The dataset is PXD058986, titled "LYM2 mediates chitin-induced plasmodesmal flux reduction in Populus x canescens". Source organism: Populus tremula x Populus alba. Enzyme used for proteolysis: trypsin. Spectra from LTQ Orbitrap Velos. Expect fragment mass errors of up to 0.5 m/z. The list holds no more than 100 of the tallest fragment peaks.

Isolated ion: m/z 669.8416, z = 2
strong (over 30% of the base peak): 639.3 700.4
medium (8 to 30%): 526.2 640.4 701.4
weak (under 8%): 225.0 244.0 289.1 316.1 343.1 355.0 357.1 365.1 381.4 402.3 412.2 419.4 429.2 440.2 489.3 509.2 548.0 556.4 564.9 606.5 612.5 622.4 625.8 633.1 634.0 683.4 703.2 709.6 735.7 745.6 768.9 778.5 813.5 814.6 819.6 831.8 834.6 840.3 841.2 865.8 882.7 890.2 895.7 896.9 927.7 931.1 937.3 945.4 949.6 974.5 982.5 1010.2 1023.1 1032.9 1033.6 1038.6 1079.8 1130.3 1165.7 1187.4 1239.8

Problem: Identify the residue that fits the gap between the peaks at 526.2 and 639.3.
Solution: Gap 113.1: leucine or isoleucine (L/I), residue mass 113.1.

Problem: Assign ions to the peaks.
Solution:
289.1 → y2
489.3 → y4
700.4 → y6
813.5 → y7
564.9 → y11++
412.2 → b5
526.2 → b6
639.3 → b7
683.4 → y6-NH3
509.2 → b6-NH3
622.4 → b7-NH3
640.4 → b7 M+1
701.4 → y6 M+1
814.6 → y7 M+1

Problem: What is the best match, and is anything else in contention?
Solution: [Gln->pyro-Glu]-QVSGGNIPNSLNR
Chance of being right: 0.99

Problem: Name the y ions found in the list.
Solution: y2, y4, y6, y7 and y11.